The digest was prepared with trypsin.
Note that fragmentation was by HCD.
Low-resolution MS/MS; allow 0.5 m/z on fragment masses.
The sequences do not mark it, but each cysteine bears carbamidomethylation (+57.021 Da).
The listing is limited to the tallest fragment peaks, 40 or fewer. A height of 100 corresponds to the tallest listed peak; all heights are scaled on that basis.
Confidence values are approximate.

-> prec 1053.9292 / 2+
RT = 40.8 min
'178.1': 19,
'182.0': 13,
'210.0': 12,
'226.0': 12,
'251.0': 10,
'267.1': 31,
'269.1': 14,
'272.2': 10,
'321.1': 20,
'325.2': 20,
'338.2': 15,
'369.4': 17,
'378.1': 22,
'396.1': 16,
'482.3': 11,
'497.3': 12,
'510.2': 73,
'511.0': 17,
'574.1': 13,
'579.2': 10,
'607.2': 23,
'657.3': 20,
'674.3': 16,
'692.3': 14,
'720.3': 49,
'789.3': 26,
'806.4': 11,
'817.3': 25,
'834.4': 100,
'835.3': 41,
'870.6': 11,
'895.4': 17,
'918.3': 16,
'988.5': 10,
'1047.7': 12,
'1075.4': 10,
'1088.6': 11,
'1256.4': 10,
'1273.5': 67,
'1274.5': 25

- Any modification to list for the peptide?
  No, none to report.

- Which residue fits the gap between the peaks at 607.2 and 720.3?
  The separation is 113.1, consistent with leucine or isoleucine (L/I) at residue mass 113.1.

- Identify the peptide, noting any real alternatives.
  HEENPINPGVDQCCTSSY
Assignment confidence: very strong

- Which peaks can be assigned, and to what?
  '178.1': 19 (unassigned),
'182.0': 13 (y1),
'210.0': 12 (unassigned),
'226.0': 12 (unassigned),
'251.0': 10 (y2-18),
'267.1': 31 (b2),
'269.1': 14 (y2),
'272.2': 10 (unassigned),
'321.1': 20 (unassigned),
'325.2': 20 (unassigned),
'338.2': 15 (y3-18),
'369.4': 17 (unassigned),
'378.1': 22 (b3-18),
'396.1': 16 (b3),
'482.3': 11 (a4),
'497.3': 12 (unassigned),
'510.2': 73 (b4),
'511.0': 17 (b4 isotope),
'574.1': 13 (unassigned),
'579.2': 10 (a5),
'607.2': 23 (b5),
'657.3': 20 (unassigned),
'674.3': 16 (unassigned),
'692.3': 14 (a6),
'720.3': 49 (b6),
'789.3': 26 (unassigned),
'806.4': 11 (a7),
'817.3': 25 (b7-17),
'834.4': 100 (b7),
'835.3': 41 (b7 isotope),
'870.6': 11 (unassigned),
'895.4': 17 (unassigned),
'918.3': 16 (unassigned),
'988.5': 10 (b9),
'1047.7': 12 (unassigned),
'1075.4': 10 (unassigned),
'1088.6': 11 (unassigned),
'1256.4': 10 (y11-17),
'1273.5': 67 (y11),
'1274.5': 25 (y11 isotope)

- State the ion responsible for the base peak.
  The ion b7 accounts for m/z 834.4: the first 7 residues (HEENPIN), charge 1+.

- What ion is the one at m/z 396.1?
  mz=396.1; ion=b3; description=the first 3 residues (HEE), charge 1+